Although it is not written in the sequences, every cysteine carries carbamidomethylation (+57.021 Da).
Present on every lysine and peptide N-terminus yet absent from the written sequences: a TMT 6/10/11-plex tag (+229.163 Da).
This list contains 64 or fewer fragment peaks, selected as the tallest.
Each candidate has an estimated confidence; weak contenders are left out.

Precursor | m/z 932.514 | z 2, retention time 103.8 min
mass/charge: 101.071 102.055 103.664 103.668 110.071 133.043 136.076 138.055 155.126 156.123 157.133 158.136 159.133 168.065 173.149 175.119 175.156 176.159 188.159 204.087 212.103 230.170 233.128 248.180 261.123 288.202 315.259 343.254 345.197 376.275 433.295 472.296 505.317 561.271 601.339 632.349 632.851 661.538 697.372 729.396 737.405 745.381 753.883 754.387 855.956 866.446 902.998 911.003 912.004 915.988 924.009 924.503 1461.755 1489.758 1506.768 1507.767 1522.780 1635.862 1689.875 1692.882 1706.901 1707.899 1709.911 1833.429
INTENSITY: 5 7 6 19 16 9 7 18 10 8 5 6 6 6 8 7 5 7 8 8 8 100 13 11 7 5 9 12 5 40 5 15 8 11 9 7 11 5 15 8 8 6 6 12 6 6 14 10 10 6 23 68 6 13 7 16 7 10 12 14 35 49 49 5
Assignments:
376.275  y1
505.317  y2
737.405  y4
866.446  y5
632.349  y8++
343.254  b1
472.296  b2
601.339  b3
729.396  b4
315.259  a1
924.009  prec-NH3++
101.071  imm Q
102.055  imm E
230.170  intact tag
Rank 1: LEEQLRETMEK - near certain, 99%
Chemical formula: C74[13C]8H140N18[15N]2O26S; Intensity explained: 29%; Bonds covered: 8 of 10; Source protein: GrpE protein homolog 1, mitochondrial (Grpel1, Q99LP6); Residues the ladder does not order: L5-R6, T8-M9

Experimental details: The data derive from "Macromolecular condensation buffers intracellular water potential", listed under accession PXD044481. Sample: Mus musculus. Conditions of this sample: material: primary lung fibroblasts; tmt channels: control, hypoosmotic, hyperosmotic, low temperature, high temperature (duplicates) mixed in one run. The proteins had been digested by trypsin. Instrument: Q Exactive; fragmentation: HCD.